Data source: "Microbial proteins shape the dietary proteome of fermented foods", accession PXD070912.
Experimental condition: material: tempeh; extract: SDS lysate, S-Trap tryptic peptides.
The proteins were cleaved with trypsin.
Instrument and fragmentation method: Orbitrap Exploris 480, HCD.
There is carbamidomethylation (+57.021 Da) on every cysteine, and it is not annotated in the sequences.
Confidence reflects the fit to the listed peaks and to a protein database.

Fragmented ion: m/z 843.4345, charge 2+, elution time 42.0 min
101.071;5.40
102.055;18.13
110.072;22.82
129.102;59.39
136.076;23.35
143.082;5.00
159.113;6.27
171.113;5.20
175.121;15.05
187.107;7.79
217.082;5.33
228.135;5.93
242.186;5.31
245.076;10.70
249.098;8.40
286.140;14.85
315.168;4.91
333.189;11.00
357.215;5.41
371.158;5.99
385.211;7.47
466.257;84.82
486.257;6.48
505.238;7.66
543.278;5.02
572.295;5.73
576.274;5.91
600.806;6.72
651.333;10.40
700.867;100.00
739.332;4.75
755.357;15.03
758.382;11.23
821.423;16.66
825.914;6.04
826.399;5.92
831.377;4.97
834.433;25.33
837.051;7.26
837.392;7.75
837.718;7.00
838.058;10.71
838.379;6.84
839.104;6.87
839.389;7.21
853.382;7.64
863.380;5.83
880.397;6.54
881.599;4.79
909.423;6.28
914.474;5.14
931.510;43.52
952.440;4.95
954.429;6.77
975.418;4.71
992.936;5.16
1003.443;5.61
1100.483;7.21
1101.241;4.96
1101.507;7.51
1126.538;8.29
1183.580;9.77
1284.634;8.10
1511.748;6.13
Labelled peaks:
- 101.07: imm(Q)
- 159.11: internal-SV-CO
- 171.11: b2
- 175.12: y1
- 187.11: internal-SV
- 228.14: internal-VQ
- 286.14: b3
- 315.17: internal-SVQ
- 357.22: a4
- 371.16: internal-TGPD
- 385.21: b4
- 466.26: y9(2+)
- 486.26: b5
- 543.28: b6
- 572.30: y11(2+)
- 600.81: y12(2+)
- 651.33: y13(2+)
- 700.87: y14(2+)
- 755.36: b8
- 758.38: y15(2+)
- 834.43: p-H2O(2+)
- 914.47: y9-NH3
- 931.51: y9
- 952.44: b11-H2O
- 1183.58: y12-NH3
- 1284.63: y13-NH3
- 1511.75: b16
Possible sequences: {"AVDVTGPDGASVQGTRR": 0.90}
Monoisotopic mass: 1684.8493 Da
Error: +3.1 ppm
Explained intensity: 55%
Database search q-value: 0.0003